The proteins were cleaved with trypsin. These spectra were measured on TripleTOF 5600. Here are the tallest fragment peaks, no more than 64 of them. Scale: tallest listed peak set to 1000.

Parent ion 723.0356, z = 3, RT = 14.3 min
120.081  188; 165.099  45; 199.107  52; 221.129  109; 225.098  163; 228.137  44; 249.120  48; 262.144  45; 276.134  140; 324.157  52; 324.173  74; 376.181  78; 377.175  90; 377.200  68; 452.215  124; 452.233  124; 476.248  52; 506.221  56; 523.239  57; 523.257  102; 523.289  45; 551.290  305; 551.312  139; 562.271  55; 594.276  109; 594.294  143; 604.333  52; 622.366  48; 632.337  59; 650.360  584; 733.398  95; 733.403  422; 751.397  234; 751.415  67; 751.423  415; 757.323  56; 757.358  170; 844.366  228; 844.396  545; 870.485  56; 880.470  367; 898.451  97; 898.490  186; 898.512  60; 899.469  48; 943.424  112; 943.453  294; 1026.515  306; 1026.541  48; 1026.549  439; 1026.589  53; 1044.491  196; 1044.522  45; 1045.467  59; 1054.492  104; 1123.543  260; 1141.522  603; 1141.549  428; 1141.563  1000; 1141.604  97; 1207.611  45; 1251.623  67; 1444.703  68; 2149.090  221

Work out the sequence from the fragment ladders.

Given a precursor m/z of 723.0356 and a charge of 3+, the neutral mass equals 2166.085 Da.

y ladder as read from the C-terminus, with water plus a proton (19.018) as the base:
y2 262.144: +243.126 = possibly D + K, or R + S
y3 376.181: +114.037 = N
y4 523.257: +147.076 = F
y5 594.294: +71.037 = A
y6 757.358: +163.064 = Y
y7 844.396: +87.038 = S
y8 943.453: +99.057 = V
y9 1044.491: +101.038 = T
y10 1141.549: +97.058 = P
The gap from the last y ion to the whole peptide (MH+) is 1025.54, which corresponds to unidentified residues

The b ladder begins at 1.007 (a proton) and is read from the N-terminus:
b2 225.098: +224.091 = possibly H + S
b3 324.173: +99.075 = V
b4 452.233: +128.060 = Q
b5 551.290: +99.057 = V
b6 650.360: +99.070 = V
b7 751.415: +101.055 = T
b8 898.490: +147.075 = F
b9 1026.541: +128.051 = Q

So far the sequence reads [gap 224.091]VQVVTFQPTVSYAFN[gap 243.126], with masses in place of the unread parts.

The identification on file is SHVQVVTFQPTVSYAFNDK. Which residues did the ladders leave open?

Gap 224.091 -> SH (224.091)
Gap 243.126 -> DK (243.122)
Total: 2166.075 Da calculated, 2166.085 Da from the precursor.

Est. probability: 0.99
Explained peaks:
120.081  imm F
199.107  internal PT
225.098  b2
228.137  internal VQ
262.144  y2
276.134  internal FQ
324.173  b3
376.181  y3
452.233  b4
506.221  y4-17
523.257  y4
551.290  b5
562.271  y10-18^2
594.294  y5
650.360  b6
733.398  b7-18
751.415  b7
757.358  y6
844.396  y7
870.485  a8
880.470  b8-18
898.490  b8
943.453  y8
1026.515  y9-18
1026.541  b9
1044.491  y9
1123.543  y10-18
1141.549  y10
1207.611  b11-17
1251.623  y11-18